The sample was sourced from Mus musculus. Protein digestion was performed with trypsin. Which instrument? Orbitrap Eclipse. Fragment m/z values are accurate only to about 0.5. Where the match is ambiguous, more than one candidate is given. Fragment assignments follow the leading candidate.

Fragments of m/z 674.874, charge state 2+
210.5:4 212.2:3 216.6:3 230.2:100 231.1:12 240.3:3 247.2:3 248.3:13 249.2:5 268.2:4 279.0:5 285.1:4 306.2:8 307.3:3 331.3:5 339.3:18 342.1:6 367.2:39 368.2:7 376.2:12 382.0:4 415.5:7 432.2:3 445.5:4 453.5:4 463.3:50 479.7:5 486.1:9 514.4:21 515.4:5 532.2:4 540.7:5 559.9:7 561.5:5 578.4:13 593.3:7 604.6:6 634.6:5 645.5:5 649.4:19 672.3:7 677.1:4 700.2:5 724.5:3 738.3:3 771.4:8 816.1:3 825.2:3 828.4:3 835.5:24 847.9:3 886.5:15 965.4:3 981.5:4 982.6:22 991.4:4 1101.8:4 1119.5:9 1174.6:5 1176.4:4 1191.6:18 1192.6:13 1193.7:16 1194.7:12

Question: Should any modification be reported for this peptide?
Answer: Yes, modified as follows: a TMT 6/10/11-plex tag on the N-terminus and a TMT 6/10/11-plex tag on K7.

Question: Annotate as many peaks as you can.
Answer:
376.2 → y1 +K(+229.16)
463.3 → y2 +S
578.4 → y3 +D
649.4 → y4 +A
835.5 → y5 +W
982.6 → y6 +F
367.2 → b1 +(+229.16)-H
514.4 → b2 +F
771.4 → b4 +WA
886.5 → b5 +D
965.4 → y6-NH3
339.3 → a1
368.2 → b1 iso1
515.4 → b2 iso1

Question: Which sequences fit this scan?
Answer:
#1 (+229.16)-HFWADSK(+229.16) (confidence 99%)

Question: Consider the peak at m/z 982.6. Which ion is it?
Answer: Ion y6 is the peak at m/z 982.6: the last 6 residues (FWADSK), charge 1+.

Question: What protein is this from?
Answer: Cytochrome b5 type B (Cyb5b, Q9CQX2), residues 138 to 144.

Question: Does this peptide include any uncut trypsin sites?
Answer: None present.